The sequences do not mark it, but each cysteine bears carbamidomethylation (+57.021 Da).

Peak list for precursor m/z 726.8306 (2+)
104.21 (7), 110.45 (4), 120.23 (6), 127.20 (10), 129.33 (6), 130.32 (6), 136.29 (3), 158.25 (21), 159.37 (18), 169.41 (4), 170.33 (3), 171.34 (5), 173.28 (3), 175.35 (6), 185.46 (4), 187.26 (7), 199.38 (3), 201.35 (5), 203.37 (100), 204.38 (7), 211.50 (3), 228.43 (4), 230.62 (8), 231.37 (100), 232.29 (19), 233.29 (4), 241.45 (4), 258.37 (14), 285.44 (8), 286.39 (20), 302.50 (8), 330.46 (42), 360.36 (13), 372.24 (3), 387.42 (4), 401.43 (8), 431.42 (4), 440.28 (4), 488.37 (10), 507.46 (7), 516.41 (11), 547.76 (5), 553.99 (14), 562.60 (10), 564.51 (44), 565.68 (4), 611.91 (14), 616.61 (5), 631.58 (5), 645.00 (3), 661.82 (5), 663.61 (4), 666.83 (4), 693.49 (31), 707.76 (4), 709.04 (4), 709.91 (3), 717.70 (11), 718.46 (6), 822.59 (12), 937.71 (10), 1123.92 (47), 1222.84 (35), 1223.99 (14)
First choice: MVVWDEEGFQGR (99%)
Formula: C64H93N17O20S; Theoretical neutral mass: 1451.6503 Da; Error: -2.5 ppm; Intensity explained: 67%; Bond coverage: 9 of 11; Protein match: Beta-crystallin A4 (Cryba4, Q9JJV0); Protein positions: 14-25; Neutral mass: 1451.647 Da; Order taken from the database: M1-V2, Q10-G11
Fragment annotation:
120.23	imm F
158.25	y_1-NH3
175.35	y_1
203.37	a_2
231.37	b_2
302.50	a_3
330.46	b_3
360.36	y_3
488.37	a_4
507.46	y_4
516.41	b_4
562.60	y_9^2
564.51	y_5
565.68	y_5 isotope
611.91	y_10^2
631.58	b_5
693.49	y_6
822.59	y_7
937.71	y_8
1123.92	y_9
1222.84	y_10
1223.99	y_10 isotope

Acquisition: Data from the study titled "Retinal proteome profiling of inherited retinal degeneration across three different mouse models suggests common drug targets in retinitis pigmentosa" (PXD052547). The sample was prepared from Mus musculus. Recorded for this sample: material: retina; genotype: RhoP23H/WT heterozygous; health: retinitis pigmentosa model (autosomal dominant). Enzyme: trypsin. Precursors were fragmented using HCD; instrument: Orbitrap Fusion Lumos. Fragment tolerance: 0.5 m/z.